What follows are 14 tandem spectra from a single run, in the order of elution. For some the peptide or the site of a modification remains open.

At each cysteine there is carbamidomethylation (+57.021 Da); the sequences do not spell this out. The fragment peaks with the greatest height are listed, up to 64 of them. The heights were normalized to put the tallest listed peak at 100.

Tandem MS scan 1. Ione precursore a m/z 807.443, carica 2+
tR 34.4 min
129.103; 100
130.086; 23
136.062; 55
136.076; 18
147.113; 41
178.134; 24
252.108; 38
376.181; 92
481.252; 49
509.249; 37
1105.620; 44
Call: LSGNHPAILVVHNDK 0.60
Observed mass: 1612.871 Da
Matched peaks: {"y1-H2O": 129.103, "y3": 376.181, "a5": 481.252, "y10": 1105.620, "y1": 147.113, "internal NH": 252.108, "b5": 509.249, "y1-NH3": 130.086}

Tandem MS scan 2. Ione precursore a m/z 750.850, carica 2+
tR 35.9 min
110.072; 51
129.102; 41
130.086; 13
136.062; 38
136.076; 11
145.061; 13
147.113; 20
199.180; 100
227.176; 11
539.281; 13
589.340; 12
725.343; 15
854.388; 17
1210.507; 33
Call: IISGEM(ox)EADSGTFK 0.90
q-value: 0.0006
Observed mass: 1499.685 Da
Matched peaks: {"a2": 199.180, "y1-H2O": 129.102, "y1": 147.113, "y8": 854.388, "y7": 725.343, "y1-NH3": 130.086, "y5": 539.281, "internal SG": 145.061, "b2": 227.176}

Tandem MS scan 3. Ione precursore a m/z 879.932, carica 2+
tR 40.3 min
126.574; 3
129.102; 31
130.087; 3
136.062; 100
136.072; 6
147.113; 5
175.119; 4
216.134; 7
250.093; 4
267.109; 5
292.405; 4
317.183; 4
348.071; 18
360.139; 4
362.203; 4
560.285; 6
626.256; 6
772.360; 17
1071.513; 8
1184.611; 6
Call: SKTEELGIEPDFHEK 0.99
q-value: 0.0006
Observed mass: 1757.849 Da
Matched peaks: {"y1-H2O": 129.102, "y6": 772.360, "y9": 1071.513, "b2": 216.134, "y4": 560.285, "y10": 1184.611, "internal PDFHE": 626.256, "y1": 147.113, "internal TEE": 360.139, "b3": 317.183, "y1-NH3": 130.087}

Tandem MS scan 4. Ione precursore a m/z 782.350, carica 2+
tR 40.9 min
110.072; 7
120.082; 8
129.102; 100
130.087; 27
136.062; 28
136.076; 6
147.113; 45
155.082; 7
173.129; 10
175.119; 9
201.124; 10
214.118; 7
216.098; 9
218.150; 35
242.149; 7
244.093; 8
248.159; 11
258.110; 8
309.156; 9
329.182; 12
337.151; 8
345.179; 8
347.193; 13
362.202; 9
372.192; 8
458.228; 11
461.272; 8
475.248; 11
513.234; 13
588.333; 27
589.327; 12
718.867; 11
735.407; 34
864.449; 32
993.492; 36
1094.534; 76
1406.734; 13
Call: SS(ph)SKTEEFLQEAK 0.45; SSS(ph)KTEEFLQEAK 0.35; S(ph)SSKTEEFLQEAK 0.20
Observed mass: 1562.685 Da
Matched peaks (top candidate): {"y1-H2O": 129.102, "y9": 1094.534, "y1": 147.113, "y8": 993.492, "y2": 218.150, "y6": 735.407, "y7": 864.449, "y1-NH3": 130.087, "y5": 588.333, "y3": 347.193, "y3-H2O": 329.182, "y4-NH3": 458.228, "y4": 475.248, "y2-NH3": 201.124, "b3-H3PO4": 244.093, "internal QE": 258.110, "b4-H3PO4": 372.192, "Imm-F": 120.082, "internal LQ": 242.149}

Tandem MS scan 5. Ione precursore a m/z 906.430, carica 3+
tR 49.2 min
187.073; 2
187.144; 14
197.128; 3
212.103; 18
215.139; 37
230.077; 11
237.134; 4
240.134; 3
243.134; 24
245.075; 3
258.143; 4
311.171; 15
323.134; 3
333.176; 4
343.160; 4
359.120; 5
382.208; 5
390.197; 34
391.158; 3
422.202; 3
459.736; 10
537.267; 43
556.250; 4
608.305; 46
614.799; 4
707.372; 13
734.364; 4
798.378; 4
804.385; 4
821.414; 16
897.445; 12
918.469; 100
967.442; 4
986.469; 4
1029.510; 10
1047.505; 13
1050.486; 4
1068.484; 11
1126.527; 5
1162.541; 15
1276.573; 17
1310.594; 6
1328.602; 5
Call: IETGM(ox)IHVNDTTINDEPNVAFGGEK 0.99
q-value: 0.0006
Observed mass: 2716.268 Da
Matched peaks: {"y9": 918.469, "y6": 608.305, "y5": 537.267, "a2": 215.139, "y4": 390.197, "b2": 243.134, "internal PN": 212.103, "y12": 1276.573, "y8": 821.414, "internal PNV": 311.171, "y11": 1162.541, "y7": 707.372, "y10": 1047.505, "b8": 897.445, "internal ND": 230.077, "y10-H2O": 1029.510, "y9 2+": 459.736, "b12-H2O": 1310.594, "internal PNVA": 382.208, "internal NDE": 359.120, "b12": 1328.602, "b10": 1126.527, "internal IND": 343.160, "y3": 333.176, "b7": 798.378, "y2-H2O": 258.143, "internal HV": 237.134, "y8-NH3": 804.385, "internal FGGE": 391.158, "internal DE": 245.075, "internal GE": 187.073}

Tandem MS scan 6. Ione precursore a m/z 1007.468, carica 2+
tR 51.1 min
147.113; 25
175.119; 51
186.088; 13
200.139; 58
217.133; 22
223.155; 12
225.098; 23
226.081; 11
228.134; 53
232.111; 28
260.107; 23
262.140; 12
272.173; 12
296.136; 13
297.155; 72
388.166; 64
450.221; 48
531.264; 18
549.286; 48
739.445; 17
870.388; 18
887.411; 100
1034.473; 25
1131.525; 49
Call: NICVIGSCSM(ox)DLVVTSDK 0.90
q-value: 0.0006
Observed mass: 2012.921 Da
Matched peaks: {"b3": 388.166, "a2": 200.139, "b2": 228.134, "y5": 549.286, "y4": 450.221, "y1": 147.113, "y2": 262.140}

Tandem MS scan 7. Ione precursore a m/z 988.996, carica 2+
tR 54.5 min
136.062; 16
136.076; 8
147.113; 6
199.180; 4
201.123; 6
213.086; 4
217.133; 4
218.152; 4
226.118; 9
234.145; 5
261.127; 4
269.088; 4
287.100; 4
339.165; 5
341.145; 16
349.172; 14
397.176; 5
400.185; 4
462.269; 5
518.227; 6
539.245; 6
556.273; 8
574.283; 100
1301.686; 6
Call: LLDGNYPDTTSLIPQDSK 0.60
Observed mass: 1975.977 Da
Matched peaks: {"y5": 574.283, "internal PQD": 341.145, "y3": 349.172, "internal PQ": 226.118, "y5-H2O": 556.273, "Imm-Y": 136.076, "y1": 147.113, "internal SL": 201.123, "y2": 234.145, "internal LDGN": 400.185, "internal DGN": 287.100, "a2": 199.180, "internal PD": 213.086}

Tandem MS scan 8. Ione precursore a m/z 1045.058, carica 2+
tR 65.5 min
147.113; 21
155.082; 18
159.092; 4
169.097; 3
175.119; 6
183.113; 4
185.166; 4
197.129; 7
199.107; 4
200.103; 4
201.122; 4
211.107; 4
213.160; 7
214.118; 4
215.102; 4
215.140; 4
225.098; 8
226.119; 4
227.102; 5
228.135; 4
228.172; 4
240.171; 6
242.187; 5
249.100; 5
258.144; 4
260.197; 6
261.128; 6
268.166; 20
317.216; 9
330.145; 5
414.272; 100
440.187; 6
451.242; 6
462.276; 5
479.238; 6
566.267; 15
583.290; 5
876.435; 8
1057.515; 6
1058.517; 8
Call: AAAQHSQSLYGLFTSIPGLK 0.90
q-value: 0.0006
Observed mass: 2088.101 Da
Matched peaks: {"y4": 414.272, "y1": 147.113, "internal IPG": 268.166, "internal PG": 155.082, "b6": 566.267, "y3": 317.216, "b10 M+1": 1058.517, "b9-H2O": 876.435, "internal HS": 225.098, "b10": 1057.515, "y2": 260.197, "b5": 479.238, "a5": 451.242, "internal HSQS": 440.187, "y2-H2O": 242.187, "internal AQ": 200.103, "internal SL": 201.122, "b3": 214.118, "internal SL-H2O": 183.113}

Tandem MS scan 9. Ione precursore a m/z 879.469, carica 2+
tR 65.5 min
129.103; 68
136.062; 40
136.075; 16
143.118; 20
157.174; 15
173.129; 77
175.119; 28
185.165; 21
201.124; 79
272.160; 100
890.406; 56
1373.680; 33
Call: TVAILEQLTEEQLDR 0.90
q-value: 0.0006
Observed mass: 1756.923 Da
Matched peaks: {"b3": 272.160, "b2": 201.124, "a2": 173.129, "y7": 890.406, "y11": 1373.680, "y1": 175.119}

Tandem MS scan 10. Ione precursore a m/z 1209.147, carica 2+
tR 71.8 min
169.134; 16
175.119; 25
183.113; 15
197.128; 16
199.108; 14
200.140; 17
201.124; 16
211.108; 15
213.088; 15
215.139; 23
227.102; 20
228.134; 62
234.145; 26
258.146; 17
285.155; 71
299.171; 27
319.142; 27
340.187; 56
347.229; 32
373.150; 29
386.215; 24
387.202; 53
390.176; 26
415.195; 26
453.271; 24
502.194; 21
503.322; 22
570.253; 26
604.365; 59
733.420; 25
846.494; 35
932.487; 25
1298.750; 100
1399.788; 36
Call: LNGFAEGTEVTPELLLETGVISK 0.90
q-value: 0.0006
Observed mass: 2416.279 Da
Matched peaks: {"y12": 1298.750, "b3": 285.155, "b2": 228.134, "y6": 604.365, "internal PEL": 340.187, "y13": 1399.788, "y8": 846.494, "y3": 347.229, "internal NGF": 319.142, "internal NGFA": 390.176, "b4-NH3": 415.195, "y2": 234.145, "internal PELL": 453.271, "y5": 503.322, "internal PE": 227.102, "a2": 200.140, "internal TGV": 258.146, "internal VT": 201.124, "b2-NH3": 211.108, "internal VT-H2O": 183.113, "internal TP": 199.108}

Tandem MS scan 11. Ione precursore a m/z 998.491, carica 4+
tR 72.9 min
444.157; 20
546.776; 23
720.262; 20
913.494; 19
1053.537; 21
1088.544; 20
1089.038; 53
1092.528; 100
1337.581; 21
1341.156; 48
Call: VRDVILAMTSSTDSQMNRVAFGSVDFAPCADFELLK 0.60
Observed mass: 3989.935 Da
Matched peaks: {"y9": 1092.528, "b25 2+": 1341.156, "y9 2+": 546.776, "internal PCADFE": 720.262, "internal PCAD": 444.157, "b20 2+": 1088.544}

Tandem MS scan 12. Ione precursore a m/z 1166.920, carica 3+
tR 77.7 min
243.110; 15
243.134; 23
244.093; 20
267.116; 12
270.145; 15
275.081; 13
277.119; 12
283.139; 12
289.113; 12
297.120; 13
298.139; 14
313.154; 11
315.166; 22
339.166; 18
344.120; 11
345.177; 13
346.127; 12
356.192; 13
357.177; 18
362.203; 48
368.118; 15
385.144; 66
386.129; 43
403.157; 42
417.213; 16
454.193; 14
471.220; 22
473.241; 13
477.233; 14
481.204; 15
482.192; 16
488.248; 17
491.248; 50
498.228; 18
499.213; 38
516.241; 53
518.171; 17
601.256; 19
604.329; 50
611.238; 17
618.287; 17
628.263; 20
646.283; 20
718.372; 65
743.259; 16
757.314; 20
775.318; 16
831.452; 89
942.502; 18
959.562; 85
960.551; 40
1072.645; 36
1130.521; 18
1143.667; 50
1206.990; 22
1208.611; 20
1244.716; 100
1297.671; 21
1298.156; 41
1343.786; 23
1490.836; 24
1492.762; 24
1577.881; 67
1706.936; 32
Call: SNSNLFEINCNEEKLESFVTALKLNLENTK 0.99
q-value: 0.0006
Observed mass: 3497.738 Da
Matched peaks: {"y11": 1244.716, "y7": 831.452, "y8": 959.562, "y14": 1577.881, "b4-H2O": 385.144, "y6": 718.372, "b5": 516.241, "y5": 604.329, "y10": 1143.667, "y4": 491.248, "y3": 362.203, "b4-NH3": 386.129, "b4": 403.157, "b5-NH3": 499.213, "y9": 1072.645, "y15": 1706.936, "y13": 1490.836, "internal EI": 243.134, "y12": 1343.786, "internal SNL": 315.166, "internal NLEN": 471.220, "y22 2+": 1297.671, "b6-NH3": 646.283, "internal NE": 244.093, "b5-H2O": 498.228, "internal EIN-H2O": 339.166, "internal EIN": 357.177, "a5": 488.248, "b7-NH3": 775.318, "internal LESF": 477.233, "internal NC": 275.081, "y4-H2O": 473.241, "y3-NH3": 345.177, "b3": 289.113, "internal FE": 277.119}

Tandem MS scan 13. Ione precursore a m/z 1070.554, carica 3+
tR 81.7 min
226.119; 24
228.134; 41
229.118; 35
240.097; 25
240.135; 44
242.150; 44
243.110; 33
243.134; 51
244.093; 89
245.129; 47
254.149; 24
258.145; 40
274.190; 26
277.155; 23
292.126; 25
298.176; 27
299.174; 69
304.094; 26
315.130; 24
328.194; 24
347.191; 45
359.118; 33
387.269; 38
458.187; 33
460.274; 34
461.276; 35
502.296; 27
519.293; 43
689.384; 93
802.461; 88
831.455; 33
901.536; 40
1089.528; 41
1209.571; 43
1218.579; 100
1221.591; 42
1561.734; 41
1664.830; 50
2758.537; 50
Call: GQGIQLEAWSPLMQGQLLDNEVLTQIAEK 0.60
Observed mass: 3208.640 Da
Matched peaks: {"y6": 689.384, "y7": 802.461, "y3": 347.191, "y8": 901.536, "y2-H2O": 258.145, "y4": 460.274, "internal DNE": 359.118, "b3": 243.110, "internal DNEV": 458.187, "internal SPL": 298.176}

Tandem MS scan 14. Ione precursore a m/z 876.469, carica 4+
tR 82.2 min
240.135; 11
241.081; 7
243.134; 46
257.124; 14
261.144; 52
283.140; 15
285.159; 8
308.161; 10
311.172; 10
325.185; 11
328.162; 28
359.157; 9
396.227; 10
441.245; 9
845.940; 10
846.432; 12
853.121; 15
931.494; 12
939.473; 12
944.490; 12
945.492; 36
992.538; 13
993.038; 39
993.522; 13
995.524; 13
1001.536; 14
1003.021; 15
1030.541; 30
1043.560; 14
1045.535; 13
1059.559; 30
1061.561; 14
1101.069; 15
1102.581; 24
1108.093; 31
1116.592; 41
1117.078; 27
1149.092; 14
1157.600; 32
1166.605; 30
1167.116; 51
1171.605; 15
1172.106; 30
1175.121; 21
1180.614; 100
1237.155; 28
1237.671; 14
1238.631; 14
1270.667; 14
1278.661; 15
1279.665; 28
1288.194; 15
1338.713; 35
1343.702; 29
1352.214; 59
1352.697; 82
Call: ELIDSLSLSYNRARQAAITQEITEIVGGAAALE 0.60
Observed mass: 3501.847 Da
Matched peaks: {"b21 2+": 1180.614, "y2": 261.144, "b2": 243.134, "y11": 1030.541, "b21-NH3 2+": 1172.106, "b22 2+": 1237.155, "b21-H2O 2+": 1171.605, "internal GGAA": 257.124, "b18 2+": 1001.536, "b18-H2O 2+": 992.538, "internal TQE": 359.157}

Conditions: Taxonomy: Bacillus subtilis. Bacterial protein digestion, phosphopeptide enrichment, LC-MS/MS on a TripleTOF 5600. Experimental condition: extract: phosphopeptide enrichment. The peptides come from proteins digested with trypsin. The experiment used TripleTOF 5600 as its mass spectrometer.